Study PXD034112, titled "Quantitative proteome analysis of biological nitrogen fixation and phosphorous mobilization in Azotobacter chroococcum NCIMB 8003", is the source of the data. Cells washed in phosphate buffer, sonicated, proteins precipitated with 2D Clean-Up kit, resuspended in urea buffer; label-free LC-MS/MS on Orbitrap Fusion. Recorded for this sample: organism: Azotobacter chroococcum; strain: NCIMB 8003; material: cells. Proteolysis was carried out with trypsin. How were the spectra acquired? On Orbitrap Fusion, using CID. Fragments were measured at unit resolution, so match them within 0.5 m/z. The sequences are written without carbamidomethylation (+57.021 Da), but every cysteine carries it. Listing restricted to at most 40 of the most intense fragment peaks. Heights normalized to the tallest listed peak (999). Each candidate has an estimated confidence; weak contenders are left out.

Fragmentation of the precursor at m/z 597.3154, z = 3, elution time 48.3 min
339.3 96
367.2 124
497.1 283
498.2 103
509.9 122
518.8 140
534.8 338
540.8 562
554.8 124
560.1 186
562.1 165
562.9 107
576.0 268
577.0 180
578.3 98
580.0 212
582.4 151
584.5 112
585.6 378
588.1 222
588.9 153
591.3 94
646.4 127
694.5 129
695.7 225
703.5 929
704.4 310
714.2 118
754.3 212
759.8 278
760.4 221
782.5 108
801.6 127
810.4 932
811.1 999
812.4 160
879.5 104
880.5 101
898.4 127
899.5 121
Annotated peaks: 810.4: y14²⁺, 703.5: y12²⁺, 540.8: y14³⁺, 759.8: y13²⁺, 754.3: y6, 582.4: b6-H2O, 518.8: b10²⁺, 646.4: y11²⁺, 367.2: b4-H2O, 591.3: y5
ID: GITINTAHVEYDSTIR
P(correct): 90%
Modifications: none
Molecular formula: C77H124N22O27
Precursor error: +13.3 ppm
Matched intensity: 37%
Cleavages seen: 6 of 15
Measured neutral mass: 1788.924 Da